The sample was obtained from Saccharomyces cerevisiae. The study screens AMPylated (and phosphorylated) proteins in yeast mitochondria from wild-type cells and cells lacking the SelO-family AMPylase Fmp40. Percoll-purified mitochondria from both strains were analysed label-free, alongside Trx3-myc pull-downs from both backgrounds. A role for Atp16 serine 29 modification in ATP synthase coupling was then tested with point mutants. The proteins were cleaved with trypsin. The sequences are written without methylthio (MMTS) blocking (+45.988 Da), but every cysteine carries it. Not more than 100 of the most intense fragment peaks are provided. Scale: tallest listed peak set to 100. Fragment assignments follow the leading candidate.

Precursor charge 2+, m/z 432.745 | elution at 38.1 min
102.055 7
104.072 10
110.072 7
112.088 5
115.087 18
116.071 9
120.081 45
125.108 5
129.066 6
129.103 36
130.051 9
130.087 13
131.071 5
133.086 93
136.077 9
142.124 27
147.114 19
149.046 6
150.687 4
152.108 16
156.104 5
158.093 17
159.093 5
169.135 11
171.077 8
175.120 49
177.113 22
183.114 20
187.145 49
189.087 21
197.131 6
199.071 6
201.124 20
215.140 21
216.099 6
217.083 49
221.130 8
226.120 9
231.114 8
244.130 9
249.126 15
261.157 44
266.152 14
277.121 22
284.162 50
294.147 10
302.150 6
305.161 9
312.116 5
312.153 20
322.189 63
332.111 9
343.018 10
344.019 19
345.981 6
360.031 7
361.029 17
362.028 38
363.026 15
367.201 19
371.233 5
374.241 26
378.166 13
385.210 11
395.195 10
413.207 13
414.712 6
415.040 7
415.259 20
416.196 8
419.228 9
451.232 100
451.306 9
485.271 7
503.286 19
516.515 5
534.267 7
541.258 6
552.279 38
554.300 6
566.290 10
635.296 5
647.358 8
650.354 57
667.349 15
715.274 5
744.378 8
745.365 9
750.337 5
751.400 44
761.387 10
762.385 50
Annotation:
  650.354 y5
  187.145 a2
  120.081 imm F
  261.157 y2
  751.400 y6
  129.103 y1-H2O
  374.241 y3
  215.140 b2
  147.114 y1
  367.201 y6-H2O²⁺
  503.286 y4
  130.087 y1-NH3
  378.166 internal TFE
  244.130 y2-NH3
  485.271 y4-H2O
  102.055 imm E
  197.131 b2-H2O
Ranking:
  LTFEINK, 95%
Formula: C40H65N9O12
Calculated monoisotopic mass: 863.4753 Da
Intensity explained: 26%
Neutral mass: 863.475 Da